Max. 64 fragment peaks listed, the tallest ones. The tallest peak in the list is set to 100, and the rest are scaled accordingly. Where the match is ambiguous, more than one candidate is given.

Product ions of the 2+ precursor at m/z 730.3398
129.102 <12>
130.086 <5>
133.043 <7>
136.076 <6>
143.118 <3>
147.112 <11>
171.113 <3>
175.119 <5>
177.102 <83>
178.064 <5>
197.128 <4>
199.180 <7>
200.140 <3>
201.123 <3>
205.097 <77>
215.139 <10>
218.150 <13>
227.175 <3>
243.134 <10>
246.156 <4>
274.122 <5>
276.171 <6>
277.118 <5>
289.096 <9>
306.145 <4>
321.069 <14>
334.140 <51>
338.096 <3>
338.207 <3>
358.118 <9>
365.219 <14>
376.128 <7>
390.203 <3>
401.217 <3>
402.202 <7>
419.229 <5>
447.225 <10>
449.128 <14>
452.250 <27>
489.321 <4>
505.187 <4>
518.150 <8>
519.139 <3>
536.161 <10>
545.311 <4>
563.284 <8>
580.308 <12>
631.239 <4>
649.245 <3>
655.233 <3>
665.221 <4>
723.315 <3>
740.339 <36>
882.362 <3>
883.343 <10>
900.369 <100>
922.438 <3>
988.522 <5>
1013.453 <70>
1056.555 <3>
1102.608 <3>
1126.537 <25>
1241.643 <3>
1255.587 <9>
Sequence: GFELLC[Carbamidomethyl]C[Carbamidomethyl]QSFAK, 0.99
PTMs: carbamidomethylation on C6 and carbamidomethylation on C7
Molecular formula: C64H98N16O19S2
Bonds covered: 10 of 11
Protein match: aspartate transaminase (g.39573, A0A1B6EL05)
Observed mass: 1458.665 Da
Residues the ladder does not order: G1-F2
Assignments:
| m/z | ion |
|---|---|
| 129.102 | y1-H2O+ |
| 130.086 | y1-NH3+ |
| 133.043 | imm C(cam) |
| 147.112 | y1+ |
| 177.102 | a2+ |
| 199.180 | int(LL-CO) |
| 200.140 | y2-H2O+ |
| 201.123 | y2-NH3+ |
| 205.097 | b2+ |
| 215.139 | int(EL-CO) |
| 218.150 | y2+ |
| 227.175 | int(LL) |
| 243.134 | int(EL) |
| 274.122 | int(LC[Carbamidomethyl]) |
| 277.118 | int(FE) |
| 289.096 | int(C[Carbamidomethyl]Q) |
| 306.145 | a3+ |
| 321.069 | int(C[Carbamidomethyl]C[Carbamidomethyl]) |
| 334.140 | b3+ |
| 358.118 | int(C[Carbamidomethyl]QS-H2O) |
| 365.219 | y3+ |
| 376.128 | int(C[Carbamidomethyl]QS) |
| 390.203 | int(FEL) |
| 419.229 | a4+ |
| 447.225 | b4+ |
| 449.128 | int(C[Carbamidomethyl]C[Carbamidomethyl]Q) |
| 452.250 | y4+ |
| 536.161 | int(C[Carbamidomethyl]C[Carbamidomethyl]QS) |
| 563.284 | y5-NH3+ |
| 580.308 | y5+ |
| 723.315 | y6-NH3+ |
| 740.339 | y6+ |
| 882.362 | y7-H2O+ |
| 883.343 | y7-NH3+ |
| 900.369 | y7+ |
| 1013.453 | y8+ |
| 1126.537 | y9+ |
| 1255.587 | y10+ |

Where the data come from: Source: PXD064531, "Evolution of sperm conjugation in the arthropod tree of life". The sample: organism: Cuerna striata; material: spermatostyles (pooled from several males); extract: SDS-PAGE gel slice, in-gel tryptic digest; fraction: gel slice 3. Digestion: trypsin. Recorded on Orbitrap Fusion Lumos.